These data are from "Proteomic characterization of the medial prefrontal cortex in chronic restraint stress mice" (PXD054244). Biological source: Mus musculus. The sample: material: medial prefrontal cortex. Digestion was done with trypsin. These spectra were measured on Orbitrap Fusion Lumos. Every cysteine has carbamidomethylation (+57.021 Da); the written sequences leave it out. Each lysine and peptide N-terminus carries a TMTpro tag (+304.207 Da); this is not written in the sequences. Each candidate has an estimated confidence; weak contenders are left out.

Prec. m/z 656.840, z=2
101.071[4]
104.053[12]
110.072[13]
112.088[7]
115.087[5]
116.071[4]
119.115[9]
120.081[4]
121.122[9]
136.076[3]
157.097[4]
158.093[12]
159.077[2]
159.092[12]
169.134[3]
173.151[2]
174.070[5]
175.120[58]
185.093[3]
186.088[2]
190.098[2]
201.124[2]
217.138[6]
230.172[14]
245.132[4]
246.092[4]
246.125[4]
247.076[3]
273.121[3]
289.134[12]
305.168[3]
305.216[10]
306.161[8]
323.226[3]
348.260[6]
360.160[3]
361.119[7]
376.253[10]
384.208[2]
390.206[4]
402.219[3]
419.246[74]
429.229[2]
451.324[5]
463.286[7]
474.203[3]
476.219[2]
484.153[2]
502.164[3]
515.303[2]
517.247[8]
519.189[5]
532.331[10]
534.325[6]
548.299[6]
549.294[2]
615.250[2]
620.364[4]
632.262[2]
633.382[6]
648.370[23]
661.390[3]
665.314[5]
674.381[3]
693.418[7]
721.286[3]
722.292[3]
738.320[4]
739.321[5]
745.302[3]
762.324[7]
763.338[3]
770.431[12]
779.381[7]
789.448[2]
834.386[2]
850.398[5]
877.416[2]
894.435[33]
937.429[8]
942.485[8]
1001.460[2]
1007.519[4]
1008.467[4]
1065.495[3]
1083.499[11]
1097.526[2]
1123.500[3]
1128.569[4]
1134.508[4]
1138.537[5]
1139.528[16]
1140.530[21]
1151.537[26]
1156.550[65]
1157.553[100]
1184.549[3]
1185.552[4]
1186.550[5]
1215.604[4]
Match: ASANMDLMR
Match confidence: high
Modifications: only the fixed ones
Chemical formula: C47[13C]7H94N14[15N]2O17S2
Monoisotopic mass: 1311.6600 Da
Share of listed intensity explained: 39%
Protein: Cytosol aminopeptidase (Lap3, Q9CPY7)
Residues: 295-303
Species: Mus musculus
Fragment annotation: 104.053 [immonium M], 112.088 [immonium R-NH3], 158.093 [y1-NH3], 175.120 [y1], 273.121 [internal SAN], 289.134 [y2-NH3], 305.216 [intact tag], 306.161 [y2], 348.260 [a1], 360.160 [internal MDL], 361.119 [internal NMD], 376.253 [b1], 402.219 [y3-NH3], 419.246 [y3], 463.286 [b2], 474.203 [internal NMDL], 517.247 [y4-NH3], 534.325 [b3], 648.370 [b4], 665.314 [y5], 762.324 [y6-NH3], 850.398 [y7], 877.416 [b6-NH3], 894.435 [b6], 937.429 [y8], 1007.519 [b7]